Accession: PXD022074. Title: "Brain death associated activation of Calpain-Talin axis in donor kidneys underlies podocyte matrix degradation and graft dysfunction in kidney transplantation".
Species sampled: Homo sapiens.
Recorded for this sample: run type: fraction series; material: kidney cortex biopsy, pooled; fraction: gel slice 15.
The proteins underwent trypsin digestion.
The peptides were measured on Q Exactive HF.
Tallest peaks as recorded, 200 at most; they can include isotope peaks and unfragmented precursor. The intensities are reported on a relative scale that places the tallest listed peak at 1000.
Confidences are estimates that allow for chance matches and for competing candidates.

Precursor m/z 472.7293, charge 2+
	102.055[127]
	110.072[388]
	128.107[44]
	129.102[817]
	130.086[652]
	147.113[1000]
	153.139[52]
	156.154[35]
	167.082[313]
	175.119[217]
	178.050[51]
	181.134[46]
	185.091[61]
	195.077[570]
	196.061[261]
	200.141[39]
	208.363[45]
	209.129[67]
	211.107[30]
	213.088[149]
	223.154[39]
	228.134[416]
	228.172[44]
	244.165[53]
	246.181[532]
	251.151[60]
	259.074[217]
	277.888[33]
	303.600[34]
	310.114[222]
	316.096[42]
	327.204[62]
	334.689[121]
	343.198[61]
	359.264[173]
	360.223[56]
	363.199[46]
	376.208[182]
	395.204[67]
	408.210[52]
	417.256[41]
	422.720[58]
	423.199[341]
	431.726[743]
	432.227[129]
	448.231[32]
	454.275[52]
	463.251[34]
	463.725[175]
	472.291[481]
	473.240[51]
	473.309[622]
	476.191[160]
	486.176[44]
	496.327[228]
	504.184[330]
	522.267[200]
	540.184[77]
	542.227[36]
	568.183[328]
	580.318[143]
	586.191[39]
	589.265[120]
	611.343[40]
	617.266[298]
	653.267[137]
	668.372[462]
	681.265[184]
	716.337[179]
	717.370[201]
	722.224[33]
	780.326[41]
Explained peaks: y1 at 147.113 | y1-18 at 129.102 | y1-17 at 130.086 | y2 at 246.181 | y6 at 668.372 | immonium H at 110.072 | internal-GDHL at 423.199 | b5-18 at 568.183 | y4 at 496.327 | internal-GDH at 310.114 | b2-18 at 259.074 | b6-18 at 681.265 | y7-64^2 at 376.208 | prec-18^2 at 463.725 | y3 at 359.264 | b2-64 at 213.088 | a1 at 102.055 | y6^2 at 334.689 | y7^2 at 408.210 | y2-18 at 228.172 | b3-18 at 316.096 | b7-18 at 780.326 | y5 at 611.343 | b5 at 586.191
Candidates:
#1 EM(ox)GDHLVK (very strong)
Mods: oxidation on M2
Elemental formula: C39H65N11O14S
Share of listed intensity explained: 49%
Backbone bonds with an ion: 7 of 7